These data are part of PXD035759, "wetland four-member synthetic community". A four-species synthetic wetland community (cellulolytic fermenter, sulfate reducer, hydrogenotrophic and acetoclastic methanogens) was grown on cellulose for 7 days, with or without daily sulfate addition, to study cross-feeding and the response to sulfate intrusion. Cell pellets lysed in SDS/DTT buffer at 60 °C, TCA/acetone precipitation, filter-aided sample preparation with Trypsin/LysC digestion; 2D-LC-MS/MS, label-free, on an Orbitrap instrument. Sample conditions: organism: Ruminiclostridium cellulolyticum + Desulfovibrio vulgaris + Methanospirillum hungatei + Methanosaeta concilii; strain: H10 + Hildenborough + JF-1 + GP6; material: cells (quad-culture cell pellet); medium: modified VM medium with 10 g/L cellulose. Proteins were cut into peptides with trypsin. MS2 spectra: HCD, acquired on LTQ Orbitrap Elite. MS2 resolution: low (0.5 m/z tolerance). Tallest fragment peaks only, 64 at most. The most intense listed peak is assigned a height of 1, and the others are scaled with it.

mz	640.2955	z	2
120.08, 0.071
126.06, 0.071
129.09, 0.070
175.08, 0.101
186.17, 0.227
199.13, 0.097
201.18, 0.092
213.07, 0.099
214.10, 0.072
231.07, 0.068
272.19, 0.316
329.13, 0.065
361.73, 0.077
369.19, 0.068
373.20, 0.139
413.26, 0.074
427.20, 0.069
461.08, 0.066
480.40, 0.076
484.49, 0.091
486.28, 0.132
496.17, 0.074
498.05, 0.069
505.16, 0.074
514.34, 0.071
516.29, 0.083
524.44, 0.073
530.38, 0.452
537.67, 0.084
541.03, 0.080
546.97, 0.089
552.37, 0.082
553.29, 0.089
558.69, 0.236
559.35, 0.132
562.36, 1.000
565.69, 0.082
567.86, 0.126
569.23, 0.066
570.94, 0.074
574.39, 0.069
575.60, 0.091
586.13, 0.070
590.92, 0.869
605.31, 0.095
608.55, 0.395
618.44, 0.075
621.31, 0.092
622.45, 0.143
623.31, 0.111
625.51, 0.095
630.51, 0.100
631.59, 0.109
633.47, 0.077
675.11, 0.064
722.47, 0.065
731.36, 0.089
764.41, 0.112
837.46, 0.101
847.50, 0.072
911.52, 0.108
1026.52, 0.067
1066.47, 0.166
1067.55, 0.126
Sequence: VGPDM(+15.99)MM(+15.99)LTPR (probable) or VGPDM(+15.99)M(+15.99)MLTPR (outside chance)
PTMs: oxidation on M5 and oxidation on M7
Elemental formula: C52H90N14O17S3
Calculated mass: 1278.5771 Da
Intensity explained: 38%
Bond coverage: 10 of 10
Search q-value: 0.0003
Measured neutral mass: 1278.576 Da
Order not shown by the fragments: none
Marked peaks, taking the likeliest candidate: 129.09 (a2), 175.08 (y1), 272.19 (y2), 369.19 (b4), 373.20 (y3), 486.28 (y4), 516.29 (b5), 562.36 (y9^2), 590.92 (y10^2), 631.59 (p-H2O^2), 633.47 (y5), 764.41 (y6), 911.52 (y7), 1026.52 (y8)